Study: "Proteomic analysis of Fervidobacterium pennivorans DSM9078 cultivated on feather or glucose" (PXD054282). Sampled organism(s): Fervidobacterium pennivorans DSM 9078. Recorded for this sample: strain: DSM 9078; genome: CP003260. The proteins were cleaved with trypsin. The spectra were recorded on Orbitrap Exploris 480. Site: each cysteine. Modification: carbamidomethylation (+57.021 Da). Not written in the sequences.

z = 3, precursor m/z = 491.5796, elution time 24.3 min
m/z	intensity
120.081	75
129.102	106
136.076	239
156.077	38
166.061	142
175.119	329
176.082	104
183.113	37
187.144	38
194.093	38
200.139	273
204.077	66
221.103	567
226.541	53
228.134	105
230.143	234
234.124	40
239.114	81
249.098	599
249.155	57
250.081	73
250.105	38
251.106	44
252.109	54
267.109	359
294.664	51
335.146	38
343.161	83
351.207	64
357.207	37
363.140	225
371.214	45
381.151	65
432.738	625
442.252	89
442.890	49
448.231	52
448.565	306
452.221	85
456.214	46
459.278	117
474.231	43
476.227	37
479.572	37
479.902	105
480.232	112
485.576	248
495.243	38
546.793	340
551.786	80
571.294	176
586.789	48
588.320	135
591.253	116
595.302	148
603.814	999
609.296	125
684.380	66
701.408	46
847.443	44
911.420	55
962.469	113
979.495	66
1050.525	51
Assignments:
mz,ion
136.08,immonium Y
175.12,y1
200.14,internal NI-CO
228.13,internal NI
230.14,y4²⁺
239.11,a2
249.10,b2-H2O
252.11,internal HN
267.11,b2
294.66,y5²⁺
343.16,internal NID
351.21,y6²⁺
363.14,b3-H2O
371.21,y3-NH3
381.15,b3
432.74,y7²⁺
442.25,y4-NH3
448.57,y11³⁺
459.28,y4
476.23,b4-H2O
485.58,p-H2O³⁺
546.79,y9²⁺
571.29,y5-NH3
588.32,y5
591.25,b5-H2O
595.30,y10-NH3²⁺
603.81,y10²⁺
684.38,y6-NH3
701.41,y6
847.44,y7-NH3
962.47,y8-NH3
979.50,y8
Putative peptide: EHNIDYIEAGRR
P(correct): 99%
Also possible: nothing close
Elemental formula: C62H97N21O21 | Share of listed intensity explained: 72% | Cleavages seen: 9 of 11 | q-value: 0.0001 | Species: Fervidobacterium pennivorans | Observed mass: 1471.717 Da